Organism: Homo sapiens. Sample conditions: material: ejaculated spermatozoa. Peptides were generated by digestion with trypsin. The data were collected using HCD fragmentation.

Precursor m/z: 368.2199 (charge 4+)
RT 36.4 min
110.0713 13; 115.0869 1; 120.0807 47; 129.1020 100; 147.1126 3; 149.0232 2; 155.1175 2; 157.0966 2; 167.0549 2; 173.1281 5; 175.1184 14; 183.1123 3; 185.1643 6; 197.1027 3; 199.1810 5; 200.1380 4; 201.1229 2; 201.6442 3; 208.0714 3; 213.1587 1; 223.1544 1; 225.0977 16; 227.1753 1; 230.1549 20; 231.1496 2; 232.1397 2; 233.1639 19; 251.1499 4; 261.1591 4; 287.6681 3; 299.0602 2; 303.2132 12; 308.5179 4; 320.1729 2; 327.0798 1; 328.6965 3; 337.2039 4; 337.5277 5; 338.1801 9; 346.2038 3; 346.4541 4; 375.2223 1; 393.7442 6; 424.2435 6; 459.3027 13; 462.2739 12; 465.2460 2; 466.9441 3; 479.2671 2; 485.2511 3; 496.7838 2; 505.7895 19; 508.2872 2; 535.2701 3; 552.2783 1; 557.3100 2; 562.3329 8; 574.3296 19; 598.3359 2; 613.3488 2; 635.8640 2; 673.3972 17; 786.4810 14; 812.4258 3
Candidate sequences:
- AKFLSHLVDGVKR 99%
Calculated mass: 1468.8514 Da
Intensity explained: 89%
Source protein: Exportin-7 (XPO7, Q9UIA9)
Assignments:
110.0713 13 (H immonium); 115.0869 1 (?); 120.0807 47 (F immonium); 129.1020 100 (int(GV-CO)); 147.1126 3 (?); 149.0232 2 (?); 155.1175 2 (?); 157.0966 2 (int(GV)); 167.0549 2 (?); 173.1281 5 (int(LS-CO)); 175.1184 14 (y1); 183.1123 3 (b2-NH3); 185.1643 6 (int(LV-CO)); 197.1027 3 (int(SH-CO)); 199.1810 5 (?); 200.1380 4 (b2); 201.1229 2 (int(LS)); 201.6442 3 (y3 2+); 208.0714 3 (?); 213.1587 1 (int(LV)); 223.1544 1 (int(HL-CO)); 225.0977 16 (int(SH)); 227.1753 1 (?); 230.1549 20 (y4 2+); 231.1496 2 (?); 232.1397 2 (?); 233.1639 19 (int(FL-CO)); 251.1499 4 (int(HL)); 261.1591 4 (int(FL)); 287.6681 3 (y5 2+); 299.0602 2 (?); 303.2132 12 (y2); 308.5179 4 (y8 3+); 320.1729 2 (int(LSH-H2O)); 327.0798 1 (?); 328.6965 3 (?); 337.2039 4 (y6 2+); 337.5277 5 (y9 3+); 338.1801 9 (int(LSH)); 346.2038 3 (?); 346.4541 4 (?); 375.2223 1 (y10 3+); 393.7442 6 (y7 2+); 424.2435 6 (y11 3+); 459.3027 13 (y4); 462.2739 12 (y8 2+); 465.2460 2 (int(HLVD)); 466.9441 3 (y12 3+); 479.2671 2 (?); 485.2511 3 (int(FLSH)); 496.7838 2 (y9-H2O 2+); 505.7895 19 (y9 2+); 508.2872 2 (?); 535.2701 3 (?); 552.2783 1 (?); 557.3100 2 (?); 562.3329 8 (y10 2+); 574.3296 19 (y5); 598.3359 2 (?); 613.3488 2 (?); 635.8640 2 (y11 2+); 673.3972 17 (y6); 786.4810 14 (y7); 812.4258 3 (?)